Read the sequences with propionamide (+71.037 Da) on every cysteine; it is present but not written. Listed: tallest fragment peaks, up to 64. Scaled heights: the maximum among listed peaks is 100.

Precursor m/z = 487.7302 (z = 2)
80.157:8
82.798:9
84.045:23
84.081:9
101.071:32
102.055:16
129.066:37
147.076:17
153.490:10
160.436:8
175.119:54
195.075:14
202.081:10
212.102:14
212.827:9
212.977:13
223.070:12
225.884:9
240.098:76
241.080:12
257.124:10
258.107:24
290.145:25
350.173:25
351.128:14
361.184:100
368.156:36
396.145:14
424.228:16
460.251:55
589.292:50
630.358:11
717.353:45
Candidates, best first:
1. EQQEVADR (99%)
Molecular formula: C38H63N13O17 | Monoisotopic mass: 973.4465 Da | Share of listed intensity explained: 71% | Backbone bonds with an ion: 6 of 7 | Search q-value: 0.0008 | Protein: Serine hydrolase RBBP9 (RBBP9, A0AAA9SZ65) | Position in protein: 145-152 | Protein's organism: Bos taurus | Neutral mass: 973.446 Da
Peak labels: 84.045: imm. E-18 | 101.071: imm. Q | 102.055: a1 | 175.119: y1 | 240.098: b2-18 | 241.080: b2-17 | 257.124: QQ internal | 258.107: b2 | 290.145: y2 | 350.173: y6-18(2+) | 361.184: y3 | 368.156: b3-18 | 460.251: y4 | 589.292: y5 | 717.353: y6

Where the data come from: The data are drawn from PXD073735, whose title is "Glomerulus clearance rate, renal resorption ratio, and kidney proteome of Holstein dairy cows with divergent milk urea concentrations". Material from Bos taurus was analysed. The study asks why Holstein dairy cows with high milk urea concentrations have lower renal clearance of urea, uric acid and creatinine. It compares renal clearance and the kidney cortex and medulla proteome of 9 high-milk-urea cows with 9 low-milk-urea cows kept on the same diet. The proteins underwent trypsin digestion. The data come from Q Exactive HF.